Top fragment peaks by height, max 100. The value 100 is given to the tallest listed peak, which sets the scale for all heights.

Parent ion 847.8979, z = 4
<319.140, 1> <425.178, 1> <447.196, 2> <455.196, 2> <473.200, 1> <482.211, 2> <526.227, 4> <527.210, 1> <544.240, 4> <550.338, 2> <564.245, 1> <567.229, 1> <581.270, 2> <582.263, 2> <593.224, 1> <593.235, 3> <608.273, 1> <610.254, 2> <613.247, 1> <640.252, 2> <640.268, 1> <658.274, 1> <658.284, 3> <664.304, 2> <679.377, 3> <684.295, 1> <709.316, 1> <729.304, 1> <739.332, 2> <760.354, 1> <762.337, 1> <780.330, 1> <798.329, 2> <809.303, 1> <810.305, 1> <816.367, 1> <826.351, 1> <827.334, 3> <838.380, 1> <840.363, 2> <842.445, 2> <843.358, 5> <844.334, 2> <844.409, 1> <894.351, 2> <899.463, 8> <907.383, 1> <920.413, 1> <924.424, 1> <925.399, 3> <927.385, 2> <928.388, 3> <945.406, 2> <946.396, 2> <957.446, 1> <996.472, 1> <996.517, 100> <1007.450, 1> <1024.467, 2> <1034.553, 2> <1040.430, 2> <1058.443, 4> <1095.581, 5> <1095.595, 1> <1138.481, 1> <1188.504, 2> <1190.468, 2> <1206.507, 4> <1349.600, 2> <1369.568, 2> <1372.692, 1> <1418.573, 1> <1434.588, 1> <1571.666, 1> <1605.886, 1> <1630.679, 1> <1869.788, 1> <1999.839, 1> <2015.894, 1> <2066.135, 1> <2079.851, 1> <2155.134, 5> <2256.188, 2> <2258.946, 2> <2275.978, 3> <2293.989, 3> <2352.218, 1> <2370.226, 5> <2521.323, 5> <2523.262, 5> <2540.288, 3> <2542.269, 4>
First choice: ETQNANWTNFYSN[Deamidated]IQGFNYVPGYEYVLR, probability 40%; alternatively ETQNANWTNFYSNIQ[Deamidated]GFNYVPGYEYVLR, probability 30%; alternatively ETQNANWTNFYSNIQGFNYVPGYEYVLR selected as M+1, probability 20%
From protein: DUF4377 domain-containing protein (D1632_09285, A0A3M7LDV6) | Protein's organism: Chryseobacterium nematophagum
Explained peaks (first sequence):
ion	m/z
internal GFN	319.140
internal QGFN	447.196
b_4-H2O	455.196
b_4	473.200
b_5-H2O	526.227
b_5-NH3	527.210
b_5	544.240
y_4	550.338
internal PGYEY	610.254
b_6-H2O	640.268
b_6	658.284
y_5	679.377
internal PGYEYV	709.316
b_7-H2O	826.351
b_7-NH3	827.334
y_6	842.445
y_14-NH3++	844.409
y_7	899.463
b_8-H2O	927.385
b_8-NH3	928.388
b_8	945.406
y_8	996.517
y_9	1095.581
b_10-H2O	1188.504
b_10	1206.507
b_11	1369.568
y_11	1372.692
b_13	1571.666
b_16	1869.788
b_17-NH3	1999.839
b_19-H2O	2275.978
b_19	2293.989

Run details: The sample analysed here came from Chryseobacterium nematophagum. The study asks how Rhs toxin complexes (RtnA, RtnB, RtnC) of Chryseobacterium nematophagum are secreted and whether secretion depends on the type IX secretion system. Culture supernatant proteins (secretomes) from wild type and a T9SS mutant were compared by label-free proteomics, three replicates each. Sample conditions: material: culture supernatant (secreted proteins); genotype: wild type; time: overnight culture; extract: TCA precipitation. Protein cleavage by trypsin. MS instrument: timsTOF HT.